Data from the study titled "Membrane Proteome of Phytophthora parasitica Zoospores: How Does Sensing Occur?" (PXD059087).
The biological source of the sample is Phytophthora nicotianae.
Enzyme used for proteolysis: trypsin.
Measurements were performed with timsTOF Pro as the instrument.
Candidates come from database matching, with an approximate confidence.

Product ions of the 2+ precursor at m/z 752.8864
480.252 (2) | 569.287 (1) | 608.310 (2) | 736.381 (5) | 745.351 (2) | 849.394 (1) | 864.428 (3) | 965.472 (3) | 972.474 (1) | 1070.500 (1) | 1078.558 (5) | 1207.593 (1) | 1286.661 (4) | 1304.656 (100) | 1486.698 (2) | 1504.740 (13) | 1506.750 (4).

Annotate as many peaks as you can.
y4 480.252
y5 608.310
y7 864.428
y8 965.472
y9 1078.558
y10 1207.593
y11 1304.656
y11-H2O 1286.661

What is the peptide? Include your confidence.
1. TVPELTQQQFDAK (prob. 99%)

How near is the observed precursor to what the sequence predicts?
By calculation the m/z is 752.8857, which means an error of +0.9 ppm.

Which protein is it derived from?
Tubulin beta chain (AM587_10007958, W2III5), residues 285 to 297 (other genes whose proteins hold it: 52).

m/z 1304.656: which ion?
The peak at m/z 1304.656 is assigned to y11, which represents the last 11 residues (PELTQQQFDAK), charge 1+.